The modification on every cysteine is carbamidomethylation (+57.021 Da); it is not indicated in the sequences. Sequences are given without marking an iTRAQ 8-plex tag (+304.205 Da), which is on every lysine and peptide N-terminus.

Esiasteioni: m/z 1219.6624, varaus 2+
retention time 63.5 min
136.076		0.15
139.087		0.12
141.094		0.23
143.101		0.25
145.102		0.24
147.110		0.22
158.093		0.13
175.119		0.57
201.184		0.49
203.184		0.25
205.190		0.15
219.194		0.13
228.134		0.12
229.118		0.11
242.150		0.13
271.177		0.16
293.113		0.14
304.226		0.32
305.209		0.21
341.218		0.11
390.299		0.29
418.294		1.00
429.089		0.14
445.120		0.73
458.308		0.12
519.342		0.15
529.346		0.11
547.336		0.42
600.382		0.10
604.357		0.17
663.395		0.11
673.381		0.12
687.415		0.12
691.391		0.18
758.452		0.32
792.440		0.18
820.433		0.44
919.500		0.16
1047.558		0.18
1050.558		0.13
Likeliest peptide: LEGSEVQLVEYEASAAGLIR - 99%
Molecular formula: C100[13C]7H176N27[15N]O36
Share of listed intensity explained: 65%
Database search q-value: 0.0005
Neutral mass: 2437.310 Da
Marked peaks:
* 136.076 = immonium Y
* 158.093 = y1-NH3
* 175.119 = y1
* 228.134 = internal-VQ
* 229.118 = internal-EV
* 242.150 = internal-QL
* 271.177 = y2-NH3
* 293.113 = internal-EY
* 305.209 = cleaved tag
* 341.218 = internal-VQL
* 390.299 = a1
* 418.294 = b1
* 458.308 = y4
* 519.342 = a2
* 529.346 = y5
* 547.336 = b2
* 600.382 = y6
* 604.357 = b3
* 663.395 = a4
* 673.381 = b4-H2O
* 687.415 = y7
* 691.391 = b4
* 758.452 = y8
* 792.440 = a5
* 820.433 = b5
* 919.500 = b6
* 1047.558 = b7
* 1050.558 = y10

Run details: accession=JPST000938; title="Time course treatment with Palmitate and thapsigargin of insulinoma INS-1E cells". The sample analysed here came from Rattus rattus. Experimental condition: material: INS-1E insulinoma cells; strain: INS-1E. Digestion was done with trypsin. The instrument was LTQ Orbitrap Velos, and the fragmentation method was HCD.